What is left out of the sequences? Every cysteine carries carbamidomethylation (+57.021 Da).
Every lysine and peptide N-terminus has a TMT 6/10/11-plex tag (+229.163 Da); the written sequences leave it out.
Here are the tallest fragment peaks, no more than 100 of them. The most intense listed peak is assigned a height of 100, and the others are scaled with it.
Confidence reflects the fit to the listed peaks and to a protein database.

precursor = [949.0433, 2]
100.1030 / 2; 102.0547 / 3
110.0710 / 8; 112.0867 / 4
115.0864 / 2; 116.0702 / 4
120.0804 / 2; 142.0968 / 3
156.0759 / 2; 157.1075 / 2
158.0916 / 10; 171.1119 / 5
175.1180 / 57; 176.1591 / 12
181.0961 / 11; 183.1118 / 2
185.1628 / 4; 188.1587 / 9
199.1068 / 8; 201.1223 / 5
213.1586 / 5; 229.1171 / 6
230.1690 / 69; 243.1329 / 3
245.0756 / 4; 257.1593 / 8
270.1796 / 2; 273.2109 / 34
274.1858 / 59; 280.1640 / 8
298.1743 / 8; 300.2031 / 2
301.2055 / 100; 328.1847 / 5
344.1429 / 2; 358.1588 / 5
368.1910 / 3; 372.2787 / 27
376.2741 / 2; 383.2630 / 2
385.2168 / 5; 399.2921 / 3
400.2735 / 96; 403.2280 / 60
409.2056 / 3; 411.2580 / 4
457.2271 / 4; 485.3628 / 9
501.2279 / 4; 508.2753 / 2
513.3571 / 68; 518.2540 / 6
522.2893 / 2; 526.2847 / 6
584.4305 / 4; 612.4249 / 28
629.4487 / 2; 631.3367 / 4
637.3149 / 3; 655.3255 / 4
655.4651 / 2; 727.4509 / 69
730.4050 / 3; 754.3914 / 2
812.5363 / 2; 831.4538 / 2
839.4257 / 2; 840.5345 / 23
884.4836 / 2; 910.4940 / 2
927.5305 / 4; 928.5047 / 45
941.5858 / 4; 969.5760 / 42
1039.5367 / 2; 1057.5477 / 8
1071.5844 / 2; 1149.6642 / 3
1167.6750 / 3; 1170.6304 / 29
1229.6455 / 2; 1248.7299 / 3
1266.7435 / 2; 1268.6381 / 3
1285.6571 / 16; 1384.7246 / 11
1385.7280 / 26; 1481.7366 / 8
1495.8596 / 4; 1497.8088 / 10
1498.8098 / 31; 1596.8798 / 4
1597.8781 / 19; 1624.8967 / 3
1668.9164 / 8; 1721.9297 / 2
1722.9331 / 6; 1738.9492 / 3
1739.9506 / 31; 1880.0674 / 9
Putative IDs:
#1 AVLVDLEPTVIDEVR | 0.99
Modified residues: only the fixed ones; Chemical formula: C82[13C]4H146N19[15N]O27; Precursor mass error: -2.7 ppm; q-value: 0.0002; Observed mass: 1896.072 Da; Residues the ladder does not order: none
Fragment annotation:
imm(E)	102.05
imm(R-NH3)	112.09
y1-H2O	157.11
y1-NH3	158.09
int PT-CO	171.11
y1	175.12
int PT-H2O	181.10
int TV-H2O	183.11
int VL-CO	185.16
int PT	199.11
int TV	201.12
int VL	213.16
int DL	229.12
intact tag	230.17
int LE	243.13
int DE	245.08
y2-NH3	257.16
a1	273.21
y2	274.19
int PTV-H2O	280.16
int PTV	298.17
b1	301.21
int LVD	328.18
int DEV	344.14
int DLE	358.16
a2	372.28
y3-H2O	385.22
b2	400.27
y3	403.23
int PTVI	411.26
int VDLE	457.23
a3	485.36
y4-NH3	501.23
b3	513.36
y4	518.25
int PTVID	526.28
a4	584.43
b4	612.42
y5	631.34
int PTVIDE	655.33
b5	727.45
y6	730.41
a6	812.54
y7	831.45
b6	840.53
y8-H2O	910.49
y8	928.50
a7	941.59
b7	969.58
y9-H2O	1039.54
y9	1057.55
b9-H2O	1149.66
b9	1167.68
y10	1170.63
b10-H2O	1248.73
b10	1266.74
y11-NH3	1268.64
y11	1285.66
y12	1384.72
y13	1497.81
y14	1596.88

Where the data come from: Organism: Nematostella vectensis. The sample: material: decellularized mesoglea (extracellular matrix). Proteolysis was carried out with trypsin. These spectra were measured on Q Exactive.